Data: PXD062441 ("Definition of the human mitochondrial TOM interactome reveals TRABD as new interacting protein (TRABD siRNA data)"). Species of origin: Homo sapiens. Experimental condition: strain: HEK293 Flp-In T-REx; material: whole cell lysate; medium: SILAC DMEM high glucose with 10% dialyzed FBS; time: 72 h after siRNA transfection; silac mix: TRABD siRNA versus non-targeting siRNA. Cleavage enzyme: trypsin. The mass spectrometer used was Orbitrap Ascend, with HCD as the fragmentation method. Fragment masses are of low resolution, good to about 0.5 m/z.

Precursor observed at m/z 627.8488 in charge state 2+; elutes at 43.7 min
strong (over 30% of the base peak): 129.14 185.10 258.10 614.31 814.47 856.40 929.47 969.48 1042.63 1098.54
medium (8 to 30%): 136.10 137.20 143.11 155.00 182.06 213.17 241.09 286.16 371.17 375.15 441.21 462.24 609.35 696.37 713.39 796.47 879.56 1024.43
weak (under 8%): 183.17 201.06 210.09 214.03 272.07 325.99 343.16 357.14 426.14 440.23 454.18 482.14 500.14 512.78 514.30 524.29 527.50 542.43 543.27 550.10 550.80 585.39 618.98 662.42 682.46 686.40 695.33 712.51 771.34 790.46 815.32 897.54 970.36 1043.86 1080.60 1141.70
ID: LVLDTVNEVSR[Label:13C(6)15N(4)]
Confidence in the match: 99%
Also possible: nothing close
Modifications: a heavy SILAC label on R11
Calculated monoisotopic mass: 1253.6855 Da
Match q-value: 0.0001
Source protein: Microtubule-actin cross-linking factor 1, isoforms 6/7 (MACF1, O94854)
Species: Homo sapiens
Observed mass: 1253.683 Da
Stretches of unproven order: none
Matched peaks: y1+ (185.10); b2+ (213.17); y2+ (272.07); y3+ (371.17); b4+ (441.21); y4+ (500.14); a5+ (514.30); b5-H2O+ (524.29); b5+ (542.43); y5+ (614.31); precursor-H2O++ (618.98); y6-H2O+ (695.33); y6-NH3+ (696.37); y6+ (713.39); y7-H2O+ (796.47); y7+ (814.47); y7+ iso1 (815.32); y8+ (929.47); y9+ (1042.63); y10+ (1141.70)